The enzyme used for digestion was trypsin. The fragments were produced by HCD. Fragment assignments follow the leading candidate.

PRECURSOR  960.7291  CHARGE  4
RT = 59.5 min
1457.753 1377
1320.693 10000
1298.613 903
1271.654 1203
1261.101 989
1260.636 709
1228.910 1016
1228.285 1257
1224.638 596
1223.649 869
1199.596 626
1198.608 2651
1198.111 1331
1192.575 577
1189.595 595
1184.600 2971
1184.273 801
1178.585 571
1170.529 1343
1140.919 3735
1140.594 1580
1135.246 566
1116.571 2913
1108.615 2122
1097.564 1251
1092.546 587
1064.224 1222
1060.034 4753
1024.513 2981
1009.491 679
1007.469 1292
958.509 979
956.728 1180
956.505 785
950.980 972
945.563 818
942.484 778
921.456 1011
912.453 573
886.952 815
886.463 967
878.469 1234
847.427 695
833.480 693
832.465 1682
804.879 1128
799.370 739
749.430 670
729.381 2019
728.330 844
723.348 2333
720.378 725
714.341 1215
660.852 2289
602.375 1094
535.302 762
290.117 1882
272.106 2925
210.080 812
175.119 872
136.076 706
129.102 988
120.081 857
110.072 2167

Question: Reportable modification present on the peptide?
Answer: None to report.

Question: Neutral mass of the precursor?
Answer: Mass (neutral) 3838.887 Da, computed as (m/z − 1.00728) × 4.

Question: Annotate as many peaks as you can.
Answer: 110.072 (H immonium), 120.081 (F immonium), 136.076 (Y immonium), 175.119 (y1), 272.106 (b3-H2O), 290.117 (b3), 535.302 (SRYK internal), 602.375 (y4), 660.852 (y10++), 714.341 (b12-H2O++), 720.378 (y11-H2O++), 723.348 (b12++), 729.381 (y11++), 804.879 (b13++), 832.465 (y6), 886.463 (y14++), 942.484 (y15-NH3++), 945.563 (y7), 950.980 (y15++), 1007.469 (b9), 1024.513 (y16++), 1060.034 (y17++), 1097.564 (y26+++), 1108.615 (y8), 1116.571 (y18++), 1140.594 (y27+++), 1140.919 (y27+++ 13C), 1170.529 (b10), 1184.273 (y28+++), 1184.600 (y28+++ 13C), 1189.595 (y19-NH3++), 1198.111 (y19++), 1198.608 (y19++ 13C), 1223.649 (y9), 1271.654 (y20++), 1298.613 (b11), 1320.693 (y10), 1457.753 (y11)

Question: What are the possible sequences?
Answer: GTMMETLSRYKFYLAFENSLHPDYITEKLWR
P(correct): 0.99